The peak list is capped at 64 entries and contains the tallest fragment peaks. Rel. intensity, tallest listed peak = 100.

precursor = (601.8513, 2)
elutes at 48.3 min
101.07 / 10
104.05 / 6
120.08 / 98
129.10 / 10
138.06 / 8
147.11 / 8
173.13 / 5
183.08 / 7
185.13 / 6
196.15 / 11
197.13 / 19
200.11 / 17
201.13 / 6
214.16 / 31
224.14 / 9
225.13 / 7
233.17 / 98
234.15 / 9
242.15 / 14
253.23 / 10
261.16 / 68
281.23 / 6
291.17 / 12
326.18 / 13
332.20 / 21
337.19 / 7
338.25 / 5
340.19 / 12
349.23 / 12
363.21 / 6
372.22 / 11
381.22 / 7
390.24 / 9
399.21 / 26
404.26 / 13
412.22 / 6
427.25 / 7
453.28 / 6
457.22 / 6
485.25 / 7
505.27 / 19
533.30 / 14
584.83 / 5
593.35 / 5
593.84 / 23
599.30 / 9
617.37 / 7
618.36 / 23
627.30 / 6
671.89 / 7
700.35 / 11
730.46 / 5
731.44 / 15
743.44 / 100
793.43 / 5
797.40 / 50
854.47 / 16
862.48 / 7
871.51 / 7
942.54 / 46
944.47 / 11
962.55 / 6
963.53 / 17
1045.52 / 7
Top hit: FLAQPIELSGK (0.99)
Mods: none
Elemental formula: C56H91N13O16
Calculated monoisotopic mass: 1201.6707 Da
Matched intensity: 54%
Observed mass: 1201.688 Da
Peaks accounted for: 147.11 y1, 291.17 y3, 404.26 y4, 533.30 y5, 743.44 y7, 372.22 y7²⁺, 942.54 y9, 261.16 b2, 332.20 b3, 129.10 y1-H2O, 854.47 y8-NH3, 427.25 y8-H2O²⁺, 233.17 a2, 173.13 int(LS-CO), 185.13 int(LA), 200.11 int(AQ), 201.13 int(LS), 340.19 int(PIE), 453.28 int(PIEL), 101.07 immonium Q, 120.08 immonium F
Further peaks fit a co-eluting peptide: QLGMTNLTFPTAEHSR/3 at m/z 601.64, with 242.15 b2, 599.30 y5, 700.35 y6, 797.40 y7, 944.47 y8, 1045.52 y9

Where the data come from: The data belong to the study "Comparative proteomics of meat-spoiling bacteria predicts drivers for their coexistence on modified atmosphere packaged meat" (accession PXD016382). Recorded for this sample: material: bacterial cells; medium: meat simulation medium; time: exponential growth phase. Proteins were cut into peptides with trypsin. The peptide ions were fragmented by HCD; the mass spectrometer was Q Exactive HF-X.